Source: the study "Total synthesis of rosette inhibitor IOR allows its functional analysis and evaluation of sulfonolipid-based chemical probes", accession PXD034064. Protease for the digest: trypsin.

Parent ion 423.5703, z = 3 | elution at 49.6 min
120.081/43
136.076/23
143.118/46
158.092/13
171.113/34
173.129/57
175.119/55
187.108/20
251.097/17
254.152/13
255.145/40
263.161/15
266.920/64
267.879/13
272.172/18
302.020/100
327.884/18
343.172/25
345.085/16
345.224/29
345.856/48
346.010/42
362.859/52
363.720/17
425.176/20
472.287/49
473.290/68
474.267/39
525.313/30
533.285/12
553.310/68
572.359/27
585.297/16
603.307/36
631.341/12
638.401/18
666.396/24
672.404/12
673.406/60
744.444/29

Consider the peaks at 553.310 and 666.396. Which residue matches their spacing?
The match is leucine or isoleucine (L/I): gap 113.086, residue mass 113.084.

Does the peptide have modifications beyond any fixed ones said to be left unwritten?
No, none to report.

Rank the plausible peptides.
DARPLLEEAVR
Reliability: high

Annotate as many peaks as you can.
158.092 [y1-NH3], 175.119 [y1], 343.172 [b3], 345.224 [y3], 474.267 [y4], 525.313 [a5], 553.310 [b5], 585.297 [y5-H2O], 603.307 [y5], 638.401 [a6], 666.396 [b6]

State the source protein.
Uncharacterized protein (PTSG_02304, F2U1T7, Salpingoeca rosetta), residues 542 to 552.

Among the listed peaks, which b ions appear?
b3, b5 and b6.

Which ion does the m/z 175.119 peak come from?
At m/z 175.119: y1, corresponding to the last residue (R), charge 1+.